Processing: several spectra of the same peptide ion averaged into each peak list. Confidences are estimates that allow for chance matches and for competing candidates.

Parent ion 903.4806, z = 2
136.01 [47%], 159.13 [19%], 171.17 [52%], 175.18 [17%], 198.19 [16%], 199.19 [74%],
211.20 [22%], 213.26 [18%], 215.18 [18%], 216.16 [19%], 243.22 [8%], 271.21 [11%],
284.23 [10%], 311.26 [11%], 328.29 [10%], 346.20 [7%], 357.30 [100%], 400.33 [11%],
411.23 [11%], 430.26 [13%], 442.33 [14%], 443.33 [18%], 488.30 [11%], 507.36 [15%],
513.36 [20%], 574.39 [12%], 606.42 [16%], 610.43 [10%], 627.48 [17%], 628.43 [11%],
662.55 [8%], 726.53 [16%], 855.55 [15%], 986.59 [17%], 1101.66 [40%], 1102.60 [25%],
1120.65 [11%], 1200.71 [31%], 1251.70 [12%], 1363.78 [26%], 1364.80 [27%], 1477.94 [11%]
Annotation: {"136.01": "Y immonium", "171.17": "a2", "199.19": "b2", "243.22": "y2-NH3", "357.30": "y3", "443.33": "b4", "513.36": "y5", "606.42": "b5", "610.43": "y6-NH3", "627.48": "y6", "726.53": "y7", "855.55": "y8", "986.59": "y9", "1101.66": "y10", "1102.60": "y10 isotope", "1200.71": "y11", "1363.78": "y12", "1364.80": "y12 isotope"}
Top candidate: VVMLYVDMEVNGVPLK, probability 99%
Modifications: none | Elemental formula: C82H136N18O23S2 | Calculated monoisotopic mass: 1804.9467 Da | Explained intensity: 64% | Residues whose order the peaks leave open: M3-L4, G12-V13, P14-K16

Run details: The sample originates from Zea mays. The fragments were produced by HCD. The fragment scans are low resolution (about ±0.5 m/z).